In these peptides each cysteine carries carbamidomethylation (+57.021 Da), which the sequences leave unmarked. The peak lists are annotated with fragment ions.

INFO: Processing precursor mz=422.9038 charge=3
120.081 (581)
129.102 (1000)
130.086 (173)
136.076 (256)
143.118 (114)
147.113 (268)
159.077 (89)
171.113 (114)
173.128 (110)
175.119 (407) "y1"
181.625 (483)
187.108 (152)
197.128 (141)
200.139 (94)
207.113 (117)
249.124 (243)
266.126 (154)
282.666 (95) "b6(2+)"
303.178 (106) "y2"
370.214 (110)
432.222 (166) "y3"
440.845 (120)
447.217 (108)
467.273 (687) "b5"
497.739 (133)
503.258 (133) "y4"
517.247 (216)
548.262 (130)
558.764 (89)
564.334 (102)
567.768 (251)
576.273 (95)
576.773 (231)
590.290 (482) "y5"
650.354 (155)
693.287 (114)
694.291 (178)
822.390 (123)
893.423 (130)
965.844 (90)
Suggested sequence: AARPAPLSAEQR
P(correct): 0.99
Chemical formula: C53H91N19O17; Error: +4.4 ppm; Bonds covered: 7 of 11; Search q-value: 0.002; Residues the ladder does not order: A1-A5

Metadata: The biological source of the sample is Cricetulus griseus. Sample details: strain: CHO-K1GS (non-antibody producing); material: cell pellet; medium: CD FortiCHO with 4 mM L-glutamine; treatment: cycloheximide before harvest; dose: 100 µg/ml for 5 min; time: 96 h (exponential phase). Proteolysis was carried out with trypsin. Note that the data were acquired on Orbitrap Eclipse with HCD fragmentation.